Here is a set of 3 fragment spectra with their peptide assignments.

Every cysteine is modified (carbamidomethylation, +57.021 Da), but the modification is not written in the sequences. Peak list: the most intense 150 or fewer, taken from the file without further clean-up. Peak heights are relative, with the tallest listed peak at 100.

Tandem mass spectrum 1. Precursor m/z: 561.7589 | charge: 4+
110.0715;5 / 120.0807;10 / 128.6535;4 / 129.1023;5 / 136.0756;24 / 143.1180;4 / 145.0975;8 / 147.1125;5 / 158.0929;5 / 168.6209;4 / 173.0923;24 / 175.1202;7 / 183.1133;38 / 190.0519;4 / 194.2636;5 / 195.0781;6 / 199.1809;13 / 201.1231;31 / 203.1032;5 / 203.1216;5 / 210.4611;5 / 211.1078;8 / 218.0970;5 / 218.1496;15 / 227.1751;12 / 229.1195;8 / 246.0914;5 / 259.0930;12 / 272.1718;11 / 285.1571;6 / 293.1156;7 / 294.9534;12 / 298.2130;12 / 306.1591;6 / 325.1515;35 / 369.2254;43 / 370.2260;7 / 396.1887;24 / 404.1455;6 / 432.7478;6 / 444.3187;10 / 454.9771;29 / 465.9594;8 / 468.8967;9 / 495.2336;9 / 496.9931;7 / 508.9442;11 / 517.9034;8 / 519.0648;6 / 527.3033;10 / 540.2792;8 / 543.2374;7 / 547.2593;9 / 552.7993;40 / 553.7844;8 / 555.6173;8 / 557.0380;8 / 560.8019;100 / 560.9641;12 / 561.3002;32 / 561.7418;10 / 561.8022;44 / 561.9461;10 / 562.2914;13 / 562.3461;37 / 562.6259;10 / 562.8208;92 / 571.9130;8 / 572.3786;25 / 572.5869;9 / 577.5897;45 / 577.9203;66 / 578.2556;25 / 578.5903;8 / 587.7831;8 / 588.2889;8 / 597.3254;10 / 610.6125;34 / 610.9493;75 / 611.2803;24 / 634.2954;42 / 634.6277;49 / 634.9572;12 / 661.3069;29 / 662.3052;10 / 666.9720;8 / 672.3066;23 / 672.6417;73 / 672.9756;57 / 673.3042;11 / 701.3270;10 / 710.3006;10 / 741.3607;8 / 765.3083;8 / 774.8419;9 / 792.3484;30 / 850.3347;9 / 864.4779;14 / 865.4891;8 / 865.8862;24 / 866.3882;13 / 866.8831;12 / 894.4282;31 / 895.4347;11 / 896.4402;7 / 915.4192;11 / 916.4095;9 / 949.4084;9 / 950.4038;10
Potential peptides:
1. EVNAVDSEHEKNVMNDAWR via the M+1 peak | 0.90
Elemental formula: C93H143N29O34S
Share of listed intensity explained: 42%
Precursor neutral mass: 2243.006 Da (M+1 peak)
Peak assignments:
110.0715,Imm-H
158.0929,y1-NH3
175.1202,y1
201.1231,a2
211.1078,b2-H2O
229.1195,b2
285.1571,internal VNA
325.1515,b3-H2O
396.1887,b4-H2O
547.2593,y4
577.5897,y14+++
577.9203,y14+++ M+1
578.2556,y14+++ M+2
578.5903,y14+++ M+3
610.6125,y15+++
610.9493,y15+++ M+1
611.2803,y15+++ M+2
634.2954,y16+++
634.6277,y16+++ M+1
634.9572,y16+++ M+2
661.3069,y5
662.3052,y5 M+1
672.3066,y17+++
672.6417,y17+++ M+1
672.9756,y17+++ M+2
673.3042,y17+++ M+3
792.3484,y6
865.8862,y14++
866.3882,y14++ M+1
866.8831,y14++ M+2
915.4192,y15++

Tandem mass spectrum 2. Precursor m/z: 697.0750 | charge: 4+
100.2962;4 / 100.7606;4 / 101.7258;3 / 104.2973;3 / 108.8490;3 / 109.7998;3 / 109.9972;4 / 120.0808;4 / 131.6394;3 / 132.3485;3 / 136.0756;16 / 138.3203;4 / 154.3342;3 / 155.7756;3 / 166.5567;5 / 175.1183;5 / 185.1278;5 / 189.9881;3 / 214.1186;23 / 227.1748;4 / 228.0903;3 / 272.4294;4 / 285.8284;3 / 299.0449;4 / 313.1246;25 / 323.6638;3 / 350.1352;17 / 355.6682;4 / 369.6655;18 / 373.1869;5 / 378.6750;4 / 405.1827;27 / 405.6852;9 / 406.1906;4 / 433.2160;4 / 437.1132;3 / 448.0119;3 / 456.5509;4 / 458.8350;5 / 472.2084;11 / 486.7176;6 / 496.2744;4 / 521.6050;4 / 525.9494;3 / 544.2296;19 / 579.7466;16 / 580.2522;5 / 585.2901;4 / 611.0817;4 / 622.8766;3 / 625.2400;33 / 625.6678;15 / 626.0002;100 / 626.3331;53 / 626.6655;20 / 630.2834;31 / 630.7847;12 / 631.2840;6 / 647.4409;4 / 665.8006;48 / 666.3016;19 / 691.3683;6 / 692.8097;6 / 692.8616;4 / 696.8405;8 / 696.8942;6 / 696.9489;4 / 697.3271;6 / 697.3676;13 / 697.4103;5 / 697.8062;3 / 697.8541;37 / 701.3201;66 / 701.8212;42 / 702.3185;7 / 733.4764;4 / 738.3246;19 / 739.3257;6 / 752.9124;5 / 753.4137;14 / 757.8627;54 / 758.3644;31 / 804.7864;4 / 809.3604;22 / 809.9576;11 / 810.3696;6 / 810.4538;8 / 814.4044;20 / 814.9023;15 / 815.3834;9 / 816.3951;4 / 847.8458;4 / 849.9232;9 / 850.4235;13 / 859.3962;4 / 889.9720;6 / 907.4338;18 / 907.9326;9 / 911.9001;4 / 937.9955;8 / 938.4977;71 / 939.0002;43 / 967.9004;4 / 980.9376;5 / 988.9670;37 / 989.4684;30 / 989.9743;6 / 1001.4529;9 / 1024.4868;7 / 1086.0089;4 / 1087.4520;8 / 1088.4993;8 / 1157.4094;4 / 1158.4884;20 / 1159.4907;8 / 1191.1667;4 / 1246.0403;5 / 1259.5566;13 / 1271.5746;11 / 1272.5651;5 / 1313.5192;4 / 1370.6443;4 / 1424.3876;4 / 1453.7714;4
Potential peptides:
1. GHDAPM[+15.9949]IAYDALLAAGNSWTELCHR | 0.99
Elemental formula: C120H181N35O38S2
Share of listed intensity explained: 56%
Precursor neutral mass: 2784.271 Da
Peak assignments:
136.0756,Imm-Y
175.1183,y1
185.1278,internal IA
227.1748,internal LL
313.1246,b6++
350.1352,internal AYD
369.6655,b7++
405.1827,b8++
405.6852,b8++ M+1
406.1906,b8++ M+2
472.2084,y3
486.7176,b9++
544.2296,b10++
579.7466,b11++
580.2522,b11++ M+1
585.2901,y4
625.2400,b6
630.2834,y10++
630.7847,y10++ M+1
631.2840,y10++ M+2
665.8006,y11++
666.3016,y11++ M+1
701.3201,y12++
701.8212,y12++ M+1
702.3185,y12++ M+2
738.3246,b7
739.3257,b7 M+1
757.8627,y13++
758.3644,y13++ M+1
809.3604,b8
810.3696,b8 M+1
814.4044,y14++
814.9023,y14++ M+1
815.3834,y6
849.9232,y15++
850.4235,y15++ M+1
907.4338,y16++
907.9326,y16++ M+1
988.9670,y17++
989.4684,y17++ M+1
989.9743,y17++ M+2
1001.4529,y7
1024.4868,y18++
1087.4520,b10
1088.4993,y8
1158.4884,b11
1159.4907,b11 M+1
1259.5566,y10
1271.5746,b12

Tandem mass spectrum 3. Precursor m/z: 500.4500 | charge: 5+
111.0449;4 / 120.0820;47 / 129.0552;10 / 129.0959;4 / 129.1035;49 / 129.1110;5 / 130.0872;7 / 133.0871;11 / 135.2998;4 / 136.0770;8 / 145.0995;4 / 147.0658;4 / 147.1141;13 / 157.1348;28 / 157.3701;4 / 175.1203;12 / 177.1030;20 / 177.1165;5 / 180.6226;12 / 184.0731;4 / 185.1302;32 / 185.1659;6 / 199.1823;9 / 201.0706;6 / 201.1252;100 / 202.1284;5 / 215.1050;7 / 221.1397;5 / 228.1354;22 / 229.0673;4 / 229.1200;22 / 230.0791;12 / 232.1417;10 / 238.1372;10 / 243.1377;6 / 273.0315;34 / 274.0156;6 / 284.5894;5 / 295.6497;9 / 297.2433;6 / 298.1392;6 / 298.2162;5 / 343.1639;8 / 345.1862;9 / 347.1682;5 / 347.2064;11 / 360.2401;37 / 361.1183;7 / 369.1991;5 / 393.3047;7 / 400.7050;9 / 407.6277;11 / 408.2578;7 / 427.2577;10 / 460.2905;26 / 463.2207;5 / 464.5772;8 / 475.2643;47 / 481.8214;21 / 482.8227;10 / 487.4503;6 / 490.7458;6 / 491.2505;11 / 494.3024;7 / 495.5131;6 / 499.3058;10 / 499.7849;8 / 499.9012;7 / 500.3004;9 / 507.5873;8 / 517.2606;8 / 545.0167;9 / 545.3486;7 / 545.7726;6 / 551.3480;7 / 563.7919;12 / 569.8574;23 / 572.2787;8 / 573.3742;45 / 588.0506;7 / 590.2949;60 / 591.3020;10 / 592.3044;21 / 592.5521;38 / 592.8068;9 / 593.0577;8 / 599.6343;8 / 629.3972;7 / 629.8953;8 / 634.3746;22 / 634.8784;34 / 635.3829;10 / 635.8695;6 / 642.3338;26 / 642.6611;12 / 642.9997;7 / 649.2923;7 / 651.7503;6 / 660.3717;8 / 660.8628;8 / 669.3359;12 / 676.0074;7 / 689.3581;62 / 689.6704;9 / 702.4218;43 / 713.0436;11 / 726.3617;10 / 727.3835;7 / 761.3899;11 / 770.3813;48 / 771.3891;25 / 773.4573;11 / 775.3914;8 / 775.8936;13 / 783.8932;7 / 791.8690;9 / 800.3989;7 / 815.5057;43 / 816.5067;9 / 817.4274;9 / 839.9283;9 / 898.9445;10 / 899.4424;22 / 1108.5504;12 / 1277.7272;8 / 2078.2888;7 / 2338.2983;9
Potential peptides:
1. MN[+0.9840]DIVKEFEDRGFVQVDDGRK | 0.95
Elemental formula: C107H168N30O37S
Share of listed intensity explained: 29%
Precursor neutral mass: 2497.214 Da
Peak assignments:
120.0820,Imm-F
129.1035,y1-H2O
130.0872,y1-NH3
147.1141,y1
180.6226,y3++
229.0673,b2-H2O
238.1372,y4++
295.6497,y5++
343.1639,b6-NH3++
345.1862,y6++
360.2401,y3
400.7050,y7-NH3++
464.5772,y12+++
475.2643,y4
507.5873,y13+++
572.2787,y5-H2O
590.2949,y5
591.3020,y5 M+1
599.6343,y15+++
642.3338,y16+++
689.3581,y6
713.0436,y18+++
791.8690,b13++
800.3989,y7-NH3
817.4274,y7
898.9445,y15++
899.4424,y15++ M+1

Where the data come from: The sample was prepared from Homo sapiens. Digest: trypsin. How were the ions fragmented? By HCD.